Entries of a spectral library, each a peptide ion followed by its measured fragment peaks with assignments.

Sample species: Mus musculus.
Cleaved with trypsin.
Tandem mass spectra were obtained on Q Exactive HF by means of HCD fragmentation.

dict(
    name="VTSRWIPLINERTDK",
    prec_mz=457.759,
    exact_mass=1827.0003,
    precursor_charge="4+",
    mzs=np.array([102.0553, 110.0718, 115.0871, 120.0810, 128.1073, 129.1024, 130.0652, 130.0865, 136.0756, 140.1436, 143.0819, 147.1131, 159.0916, 173.1283, 183.1492, 185.1647, 197.1286, 199.1811, 201.1234, 211.1444, 235.1198, 301.6736, 308.6823, 315.6715, 320.6827, 357.2114, 358.2166, 362.2003, 362.5360, 371.2049, 381.6952, 415.2140, 430.2253, 432.2377, 438.2319, 444.2580, 447.2484, 470.2477, 470.7514, 472.2727, 472.6056, 479.2556, 494.7751, 504.2767, 504.6222, 515.3085, 519.2885, 530.3079, 531.2628, 534.2988, 534.7921, 536.9747, 537.3047, 543.3026, 543.6487, 543.9666, 548.2958, 551.3228, 561.2780, 576.9835, 585.8142, 602.3411, 614.3580, 616.2734, 616.3589, 630.3359, 634.2800, 639.3741, 639.8755, 643.3845, 644.3518, 645.3635, 648.3326, 692.8819, 707.9056, 715.4267, 729.3545, 741.3990, 743.4172, 744.3831, 745.3470, 746.3640, 747.3635, 753.4409, 755.9302, 756.4370, 762.3760, 772.4370, 773.3393, 786.4465, 791.9253, 842.4326, 854.4890, 857.4551, 858.4409, 860.4471, 875.4594, 939.4878, 988.5466, 1085.5968]),
    intensities=np.array([6, 10, 7, 14, 15, 22, 26, 17, 7, 6, 3, 26, 7, 24, 57, 7, 3, 7, 19, 40, 3, 14, 23, 3, 4, 6, 61, 3, 31, 16, 5, 3, 9, 3, 21, 26, 7, 3, 6, 9, 15, 7, 18, 3, 12, 18, 7, 4, 11, 6, 8, 12, 20, 100, 10, 3, 3, 3, 10, 23, 3, 10, 7, 4, 20, 39, 7, 10, 10, 7, 31, 11, 12, 3, 9, 14, 9, 7, 18, 3, 10, 3, 11, 9, 3, 11, 69, 3, 3, 3, 6, 3, 16, 4, 8, 5, 68, 7, 19, 6]),
    ann=["E immonium", "", "", "", "", "y1-18", "", "y1-17", "", "", "", "y1", "W immonium", "a2", "internal-IP-28", "", "", "", "b2", "internal-IP", "", "", "", "b5^2", "", "", "", "", "y9^3", "", "y6^2", "", "", "", "y7^2", "b4", "", "", "", "", "", "", "y8^2", "", "", "", "y4", "", "", "y9-18^2", "y9-17^2", "", "", "y9^2", "", "", "", "", "", "y14^3", "", "a5", "", "", "", "b5", "", "", "", "", "", "", "y5", "y11^2", "", "a6", "", "", "b6", "", "y6-17", "", "", "", "", "", "y6", "", "", "", "", "", "", "y7-18", "y7-17", "", "y7", "", "y8", "y9"]
)
Match confidence: 0.99

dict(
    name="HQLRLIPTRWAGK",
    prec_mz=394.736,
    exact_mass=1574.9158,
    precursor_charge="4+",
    mzs=np.array([101.0712, 102.0553, 104.0532, 110.0716, 112.0870, 115.0875, 120.0811, 129.0661, 129.1024, 130.0653, 130.0864, 136.0756, 141.1020, 143.1184, 147.1129, 155.0929, 159.0916, 169.0970, 173.1279, 183.1122, 187.1078, 197.1275, 199.1075, 199.1806, 201.1232, 204.1343, 213.5168, 221.1024, 227.1024, 229.1184, 235.1435, 249.0973, 266.1252, 268.1582, 275.1711, 310.7033, 324.7009, 333.3966, 337.1622, 345.2240, 346.2318, 359.1788, 366.7998, 367.2450, 371.8550, 372.5647, 380.2272, 381.2421, 383.7284, 386.1634, 386.2249, 390.4865, 408.2299, 434.2615, 434.9244, 437.6075, 448.9371, 458.2705, 460.2521, 462.9433, 465.2810, 467.9463, 471.6043, 474.6237, 477.2774, 480.2934, 482.9524, 483.2836, 489.2924, 489.8135, 508.7502, 511.3393, 518.2839, 520.6395, 530.3287, 541.2383, 549.8323, 557.2773, 558.3476, 559.3227, 582.8558, 591.3619, 591.8597, 592.3605, 625.2593, 631.3733, 632.8865, 641.3536, 646.8819, 655.3972, 655.8896, 658.3887, 669.3406, 686.3705, 687.3614, 761.4742, 790.4018, 798.4343, 815.4503, 919.4420]),
    intensities=np.array([3, 3, 11, 100, 3, 3, 36, 2, 52, 8, 37, 10, 10, 7, 34, 6, 11, 3, 2, 2, 3, 3, 7, 8, 27, 7, 9, 8, 3, 7, 2, 9, 3, 12, 4, 7, 10, 2, 2, 4, 3, 3, 2, 15, 4, 11, 4, 25, 3, 10, 3, 2, 15, 4, 3, 9, 15, 15, 4, 2, 3, 12, 9, 3, 33, 19, 7, 37, 4, 3, 17, 3, 4, 2, 7, 9, 4, 3, 3, 14, 4, 3, 4, 4, 2, 3, 8, 4, 19, 3, 20, 8, 7, 3, 12, 4, 8, 3, 8, 3]),
    ann=["Q immonium", "", "", "H immonium", "R-17 immonium", "", "", "internal-AG", "y1-18", "", "y1-17", "", "", "", "y1", "", "W immonium", "", "", "", "y2-17", "", "internal-PT", "", "", "y2", "", "", "", "", "", "b2-17", "b2", "b4^2", "y3", "", "b5^2", "", "", "", "", "", "", "", "", "b9^3", "", "b6^2", "", "", "", "", "y7^2", "", "", "y11^3", "", "b11^3", "", "", "", "", "", "", "b12^3", "b8^2", "", "", "", "", "", "", "b4-17", "", "", "", "b9-17^2", "", "b9^2", "", "", "", "", "", "", "b5-17", "", "", "", "", "", "", "", "", "", "b6", "", "", "y7", ""]
)
Match confidence: 0.99

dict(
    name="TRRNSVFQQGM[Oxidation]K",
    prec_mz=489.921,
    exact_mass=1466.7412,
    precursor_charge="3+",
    mzs=np.array([101.0714, 102.0552, 104.0533, 106.2318, 108.1774, 110.0719, 115.0874, 120.0814, 129.1024, 130.0868, 134.9940, 136.0759, 145.0972, 147.1129, 166.0615, 171.1127, 173.0925, 199.1077, 202.0514, 204.1348, 213.6665, 213.6894, 223.1561, 226.1187, 230.1510, 234.1237, 244.1661, 246.1816, 247.8807, 251.1504, 283.1427, 287.1719, 290.1327, 298.1716, 313.8583, 351.1669, 363.6981, 364.2012, 415.2200, 419.9983, 420.8687, 431.2367, 432.7285, 434.7482, 453.2487, 453.9183, 457.2625, 462.5865, 462.9189, 468.5886, 469.7809, 471.7570, 472.2508, 475.5906, 477.2374, 483.7765, 484.2501, 495.2729, 503.7820, 504.2772, 518.2979, 522.2526, 545.2941, 548.2990, 559.2961, 573.8052, 579.8019, 583.7891, 587.8094, 589.3285, 590.3356, 596.3068, 598.3049, 605.8125, 615.3221, 615.8325, 629.3283, 638.3336, 647.3264, 647.8290, 659.8392, 660.3122, 661.3269, 692.3668, 726.3942, 727.3942, 845.4272, 863.4157, 864.4163, 906.3017, 1437.2787]),
    intensities=np.array([11, 4, 8, 2, 2, 26, 4, 4, 48, 26, 2, 15, 3, 38, 11, 3, 4, 4, 2, 2, 4, 10, 10, 3, 2, 10, 8, 3, 2, 34, 3, 2, 3, 2, 2, 3, 4, 5, 2, 4, 2, 5, 24, 2, 2, 2, 2, 11, 12, 100, 4, 8, 2, 2, 2, 3, 3, 14, 3, 4, 3, 4, 4, 3, 7, 7, 5, 4, 21, 4, 10, 3, 3, 31, 9, 7, 12, 12, 3, 3, 4, 5, 9, 3, 17, 48, 2, 3, 9, 3, 2]),
    ann=["Q immonium", "", "M immonium", "", "", "", "", "F immonium", "y1-18", "y1-17", "", "", "", "y1", "", "", "", "", "", "", "", "", "", "", "y2-64", "", "", "", "", "", "", "y3-64", "", "", "", "y3", "", "", "", "", "", "b7^2", "", "", "", "", "", "", "", "precursor-64^3", "", "", "", "", "", "", "precursor-17^3", "b8^2", "", "", "", "", "", "", "b9^2", "y10-64^2", "", "", "b10^2", "", "", "", "b5-17", "y10^2", "b5", "", "", "", "", "", "", "", "b11^2", "", "", "", "", "", "", "", ""]
)
Match confidence: 0.99

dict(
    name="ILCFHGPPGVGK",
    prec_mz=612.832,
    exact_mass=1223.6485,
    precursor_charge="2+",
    mzs=np.array([101.0714, 102.0554, 104.0536, 110.0717, 115.0870, 120.0810, 127.0873, 129.1025, 130.0865, 136.0758, 143.1188, 147.1130, 157.0612, 157.1341, 159.0922, 169.0976, 169.1341, 171.1127, 173.1289, 175.0891, 186.1243, 197.1297, 199.1807, 200.1398, 201.1241, 204.1341, 214.7038, 215.1405, 219.1495, 226.1188, 227.1750, 233.1303, 237.1228, 244.1651, 265.1183, 300.1573, 315.1678, 330.1841, 341.2185, 363.6990, 374.7108, 490.7071, 499.7485, 500.2585, 554.3319, 555.2278, 556.2910, 586.3171, 593.3317, 597.5857, 597.7462, 606.3554, 607.3152, 657.8293, 671.3372, 677.3464, 683.3860, 692.3781, 694.3373, 698.3521, 700.3737, 714.3806, 717.6817, 718.0215, 718.3514, 733.3823, 733.8763, 745.3846, 748.4107, 750.3734, 755.3802, 768.3633, 781.9089, 795.9077, 799.4019, 801.3558, 803.8744, 804.3884, 810.3727, 811.3821, 816.4207, 817.4124, 831.4385, 839.4126, 845.4390, 848.4382, 849.4250, 853.4014, 895.9410, 896.4547, 909.9460, 910.4364, 923.4628, 938.4122, 939.4329, 960.4700, 974.4619, 998.4839, 999.5001, 1021.5292]),
    intensities=np.array([28, 27, 12, 90, 6, 72, 14, 100, 60, 79, 17, 77, 6, 9, 10, 6, 5, 20, 11, 6, 15, 10, 75, 6, 15, 57, 12, 6, 10, 6, 35, 6, 28, 37, 10, 6, 12, 6, 20, 6, 13, 11, 12, 12, 20, 6, 15, 6, 6, 11, 8, 6, 12, 22, 13, 11, 11, 13, 16, 6, 22, 26, 28, 31, 20, 9, 13, 6, 20, 10, 13, 12, 17, 30, 6, 16, 11, 13, 6, 12, 14, 13, 13, 11, 11, 6, 6, 14, 5, 5, 13, 10, 5, 11, 11, 14, 23, 25, 14, 6]),
    ann=["", "", "", "H immonium", "", "F immonium", "", "y1-18", "y1-17", "", "", "y1", "", "", "", "", "", "", "", "", "y2-18", "", "a2", "", "", "y2", "", "", "", "", "b2", "", "", "", "", "", "", "b3", "", "", "y8^2", "", "y10^2", "", "y6", "", "y11^2", "", "", "", "", "", "", "", "b6", "", "", "", "", "", "", "", "", "", "", "", "", "", "y8", "b7-18", "", "", "", "", "", "", "", "", "", "", "", "", "", "", "", "", "", "", "", "", "", "", "", "", "", "", "", "y10", "", "b10"]
)
Match confidence: 0.99

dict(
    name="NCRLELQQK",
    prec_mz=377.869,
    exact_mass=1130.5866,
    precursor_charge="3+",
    mzs=np.array([101.0713, 102.0554, 104.0530, 110.0716, 112.0874, 119.0493, 120.0811, 129.0659, 129.1024, 130.0503, 130.0864, 136.0757, 147.0444, 147.1128, 156.0768, 170.5565, 173.1287, 187.1075, 197.1278, 225.1236, 227.6056, 235.1449, 239.1138, 239.1498, 240.0983, 240.1333, 253.0922, 257.1246, 257.1608, 258.1442, 275.1711, 277.6241, 298.0965, 301.9382, 304.1547, 310.1758, 325.1602, 340.1067, 346.2101, 354.1407, 357.1332, 368.1954, 369.1813, 374.1615, 383.1809, 385.2200, 386.2023, 395.2076, 399.2357, 400.1961, 403.2303, 409.2432, 411.1804, 425.1968, 435.2348, 443.5637, 444.7472, 451.2408, 453.1961, 457.7773, 459.2483, 465.2515, 470.2169, 473.7649, 481.2448, 482.2000, 492.2430, 499.2876, 500.2692, 500.7625, 502.2447, 502.7726, 509.2784, 512.2304, 514.2715, 516.3156, 516.7637, 522.2767, 527.7598, 528.2671, 536.2726, 538.2878, 540.2239, 557.2495, 563.2568, 568.2899, 582.2272, 583.2448, 586.8069, 592.2905, 599.2606, 600.2992, 610.3203, 611.2383, 615.3259, 616.2910, 627.3452, 628.3401, 645.3574, 743.3892]),
    intensities=np.array([29, 42, 12, 34, 6, 12, 15, 11, 97, 16, 61, 93, 16, 100, 4, 4, 7, 16, 12, 4, 4, 10, 3, 7, 3, 11, 6, 8, 21, 36, 18, 9, 10, 3, 7, 29, 6, 15, 7, 3, 3, 3, 7, 4, 7, 27, 53, 14, 4, 8, 17, 14, 25, 3, 6, 8, 7, 3, 11, 8, 28, 8, 4, 10, 13, 10, 7, 3, 4, 14, 3, 8, 26, 7, 13, 23, 14, 7, 4, 7, 10, 9, 19, 12, 6, 6, 21, 8, 3, 3, 11, 8, 6, 22, 6, 10, 15, 4, 3, 9]),
    ann=["Q immonium", "E immonium", "", "", "R-17 immonium", "", "", "", "y1-18", "", "y1-17", "", "", "y1", "", "", "", "", "", "", "", "", "", "", "", "", "", "", "y2-18", "y2-17", "y2", "", "", "", "", "", "", "", "", "", "b3-17", "", "", "b3", "", "y3-18", "y3-17", "", "internal-RLE", "", "y3", "", "", "", "", "", "", "", "", "y7^2", "", "", "b4-17", "", "", "", "", "y4-17", "y8-18^2", "y8-17^2", "internal-CRLE", "", "y8^2", "", "", "y4", "", "", "", "", "", "", "", "", "", "", "", "", "", "", "b5-17", "", "", "", "", "b5", "y5-18", "", "y5", ""]
)
Match confidence: 0.99